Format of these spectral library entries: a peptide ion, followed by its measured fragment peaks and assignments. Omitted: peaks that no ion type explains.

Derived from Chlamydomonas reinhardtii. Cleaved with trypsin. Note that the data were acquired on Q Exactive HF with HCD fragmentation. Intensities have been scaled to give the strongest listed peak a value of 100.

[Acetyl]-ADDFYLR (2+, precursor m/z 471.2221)
158.092	11 y1-NH3+
175.118	69 y1+
203.066	24 internal-DD-CO
229.081	24 b2+
231.060	27 internal-DD
235.108	6 internal-DF-CO
249.158	7 internal-YL-CO
263.102	5 internal-DF
271.176	17 y2-NH3+
277.153	5 internal-YL
283.142	8 internal-FY-CO
288.202	36 y2+
311.138	8 internal-FY
316.113	6 a3+
344.108	15 b3+
378.128	10 internal-DDF
434.238	9 y3-NH3+
451.265	76 y3+
598.333	100 y4+
713.361	47 y5+
810.377	14 y6-H2O+
811.368	7 y6-NH3+
828.388	60 y6+
Match confidence: 99%